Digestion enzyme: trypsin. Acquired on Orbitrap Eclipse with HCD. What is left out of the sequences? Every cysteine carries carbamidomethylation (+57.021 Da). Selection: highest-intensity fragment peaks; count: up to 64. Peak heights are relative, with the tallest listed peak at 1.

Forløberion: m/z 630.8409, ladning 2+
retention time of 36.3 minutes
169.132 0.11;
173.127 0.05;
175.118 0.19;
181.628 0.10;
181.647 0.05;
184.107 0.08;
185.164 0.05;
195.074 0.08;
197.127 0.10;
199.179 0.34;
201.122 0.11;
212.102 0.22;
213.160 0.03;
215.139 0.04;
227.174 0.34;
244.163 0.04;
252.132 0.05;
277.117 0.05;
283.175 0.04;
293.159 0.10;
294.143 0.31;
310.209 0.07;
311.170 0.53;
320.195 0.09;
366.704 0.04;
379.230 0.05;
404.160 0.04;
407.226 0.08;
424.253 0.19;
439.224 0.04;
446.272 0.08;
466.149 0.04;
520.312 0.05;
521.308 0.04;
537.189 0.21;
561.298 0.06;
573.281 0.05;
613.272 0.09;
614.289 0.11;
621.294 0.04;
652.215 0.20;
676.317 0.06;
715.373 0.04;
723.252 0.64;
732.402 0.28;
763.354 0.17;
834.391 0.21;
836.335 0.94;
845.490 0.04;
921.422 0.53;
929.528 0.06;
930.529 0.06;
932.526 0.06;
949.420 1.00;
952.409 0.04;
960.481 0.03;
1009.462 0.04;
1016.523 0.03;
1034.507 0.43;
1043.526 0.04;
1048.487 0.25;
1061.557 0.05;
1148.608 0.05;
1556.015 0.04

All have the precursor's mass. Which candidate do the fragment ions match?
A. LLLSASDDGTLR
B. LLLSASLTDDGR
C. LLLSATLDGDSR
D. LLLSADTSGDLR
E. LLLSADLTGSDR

Answer: A
Ion types: b and y; matched: 9 for A, 7 for B, 6 for C, 6 for D and 6 for E.

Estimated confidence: confident
Assigned peaks: 175.12 is y1 +R, 446.27 is y4 +GTL, 561.30 is y5 +D, 676.32 is y6 +D, 763.35 is y7 +S, 834.39 is y8 +A, 921.42 is y9 +S, 1034.51 is y10 +L, 227.17 is b2 +LL, 199.18 is a2